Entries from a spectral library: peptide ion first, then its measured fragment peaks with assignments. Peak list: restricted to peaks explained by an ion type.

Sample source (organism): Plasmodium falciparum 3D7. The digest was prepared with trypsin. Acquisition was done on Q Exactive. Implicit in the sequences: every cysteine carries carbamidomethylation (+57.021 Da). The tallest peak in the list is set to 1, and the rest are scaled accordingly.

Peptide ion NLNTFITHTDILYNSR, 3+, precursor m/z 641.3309
120.079 0.21 [immonium F]
136.076 0.13 [immonium Y]
200.139 1.00 [a2]
211.107 0.07 [b2-NH3]
216.099 0.06 [int. NT]
228.135 0.44 [b2]
239.113 0.11 [int. TH]
539.257 0.14 [y4]
601.804 0.14 [y10-NH3(2+)]
652.332 0.21 [y5]
740.388 0.15 [y12(2+)]
765.421 0.23 [y6]
790.900 0.16 [y13(2+)]
847.926 0.34 [y14(2+)]
880.454 0.31 [y7]
981.503 0.38 [y8]
1118.542 0.63 [y9]
1219.618 0.13 [y10]
ID confidence: 99%

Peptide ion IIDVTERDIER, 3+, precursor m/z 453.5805
175.119 0.10 [y1]
199.181 0.20 [a2]
227.176 0.02 [b2]
304.162 0.01 [y2]
344.691 0.04 [y5(2+)]
417.244 0.07 [y3]
459.736 0.01 [y7(2+)]
486.270 0.01 [int. VTER]
500.268 0.01 [y8-H2O(2+)]
901.435 0.03 [y7-NH3]
1017.533 0.43 [y8]
1114.552 0.03 [y9-H2O]
1132.556 1.00 [y9]
1245.642 0.53 [y10]
ID confidence: 99%

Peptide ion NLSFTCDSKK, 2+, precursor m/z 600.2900
120.080 0.02 [immonium F]
129.103 0.11 [y1-H2O]
130.086 0.05 [y1-NH3]
147.113 0.13 [y1]
183.113 0.12 [int. LS-H2O]
200.140 0.75 [a2]
201.123 0.02 [int. LS]
211.107 0.02 [b2-NH3]
216.133 0.03 [int. SK]
228.134 0.28 [b2]
297.156 0.05 [b3-H2O]
315.167 0.03 [b3]
362.238 0.06 [y3]
377.112 0.03 [int. TCD]
637.298 0.03 [y5]
738.348 0.26 [y6]
885.414 0.23 [y7]
972.445 1.00 [y8]
ID confidence: 99%